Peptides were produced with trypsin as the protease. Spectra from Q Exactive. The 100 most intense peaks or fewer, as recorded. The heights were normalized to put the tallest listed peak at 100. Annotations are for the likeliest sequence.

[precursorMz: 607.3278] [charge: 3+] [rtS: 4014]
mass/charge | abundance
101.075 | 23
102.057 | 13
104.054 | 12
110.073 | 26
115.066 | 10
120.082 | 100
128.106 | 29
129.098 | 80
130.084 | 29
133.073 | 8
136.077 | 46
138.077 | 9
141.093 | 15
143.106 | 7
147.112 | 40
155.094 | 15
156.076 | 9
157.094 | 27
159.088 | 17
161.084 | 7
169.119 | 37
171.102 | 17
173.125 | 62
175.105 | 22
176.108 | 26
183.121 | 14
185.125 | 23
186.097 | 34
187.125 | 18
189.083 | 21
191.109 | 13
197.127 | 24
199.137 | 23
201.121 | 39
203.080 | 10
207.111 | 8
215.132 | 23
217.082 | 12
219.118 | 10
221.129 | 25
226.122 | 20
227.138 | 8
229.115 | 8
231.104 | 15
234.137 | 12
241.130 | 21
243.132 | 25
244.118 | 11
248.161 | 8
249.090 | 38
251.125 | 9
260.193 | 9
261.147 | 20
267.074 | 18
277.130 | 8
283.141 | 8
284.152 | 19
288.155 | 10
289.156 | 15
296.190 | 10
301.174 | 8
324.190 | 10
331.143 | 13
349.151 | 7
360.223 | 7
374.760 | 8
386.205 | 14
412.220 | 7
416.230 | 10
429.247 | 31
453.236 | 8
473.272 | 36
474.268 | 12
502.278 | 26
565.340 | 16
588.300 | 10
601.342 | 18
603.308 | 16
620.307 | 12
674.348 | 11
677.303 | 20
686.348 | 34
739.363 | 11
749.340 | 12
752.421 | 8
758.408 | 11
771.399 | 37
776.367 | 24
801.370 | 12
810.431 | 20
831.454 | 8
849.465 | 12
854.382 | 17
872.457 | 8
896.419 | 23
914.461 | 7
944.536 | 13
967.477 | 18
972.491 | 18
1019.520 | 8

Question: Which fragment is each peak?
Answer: 147.11 (y1+); 429.25 (y4+); 603.31 (y6+); 674.35 (y7+); 771.40 (y8+); 386.21 (y8++); 872.46 (y9+); 1019.52 (y10+); 810.43 (y16++); 201.12 (b2+); 565.34 (b6+); 130.08 (y1-NH3+); 412.22 (y4-NH3+); 283.14 (internal PAN); 502.28 (internal PPGLH); 110.07 (immonium H); 120.08 (immonium F)

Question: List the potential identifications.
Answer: VTPPGLHVFTPASSPANK
Confidence: confident, 99%

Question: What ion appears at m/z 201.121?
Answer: m/z 201.121 = b2+; the first 2 residues (VT), charge 1+.

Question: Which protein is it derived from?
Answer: Uncharacterized protein (LOC102604753, M1A642), residues 290 to 307.